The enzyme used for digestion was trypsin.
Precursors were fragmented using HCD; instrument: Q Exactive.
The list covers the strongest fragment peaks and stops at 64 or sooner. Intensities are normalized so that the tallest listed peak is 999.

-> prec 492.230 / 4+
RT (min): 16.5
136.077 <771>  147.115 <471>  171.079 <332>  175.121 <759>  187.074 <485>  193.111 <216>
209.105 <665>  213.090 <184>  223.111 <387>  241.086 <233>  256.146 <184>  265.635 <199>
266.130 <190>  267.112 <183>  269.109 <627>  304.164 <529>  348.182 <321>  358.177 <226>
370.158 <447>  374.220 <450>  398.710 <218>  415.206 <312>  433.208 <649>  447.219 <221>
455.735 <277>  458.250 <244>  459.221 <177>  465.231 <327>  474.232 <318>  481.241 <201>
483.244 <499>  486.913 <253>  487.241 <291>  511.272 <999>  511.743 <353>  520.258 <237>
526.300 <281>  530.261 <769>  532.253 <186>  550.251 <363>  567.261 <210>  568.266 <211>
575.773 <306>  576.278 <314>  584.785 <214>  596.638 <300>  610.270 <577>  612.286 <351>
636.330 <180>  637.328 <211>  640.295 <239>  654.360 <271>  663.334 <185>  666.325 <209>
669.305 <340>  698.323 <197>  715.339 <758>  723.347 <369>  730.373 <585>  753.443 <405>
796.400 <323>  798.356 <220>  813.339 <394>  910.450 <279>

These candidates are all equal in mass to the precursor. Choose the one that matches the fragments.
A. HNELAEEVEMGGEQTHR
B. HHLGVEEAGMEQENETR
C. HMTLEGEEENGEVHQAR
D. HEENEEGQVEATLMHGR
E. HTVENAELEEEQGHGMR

C, which is HMTLEGEEENGEVHQAR. How many b and y ions does each candidate match? 2 for A, 2 for B, 15 for C, 4 for D and 2 for E.

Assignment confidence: secure, 99%
Assigned peaks: y1 at 175.121, y3 at 374.220, y4 at 511.272, y4++ at 256.146, y7 at 796.400, y7++ at 398.710, y8 at 910.450, y8++ at 455.735, y9++ at 520.258, y10++ at 584.785, y11+++ at 433.208, y16+++ at 610.270, b2 at 269.109, b3 at 370.158, b4 at 483.244, b5 at 612.286, b6 at 669.305, b7 at 798.356, y8-NH3++ at 447.219, y9-NH3++ at 511.743, y10-H2O++ at 575.773, y11-H2O++ at 640.295, b4-H2O at 465.231, y10-H2O++ isotope at 576.278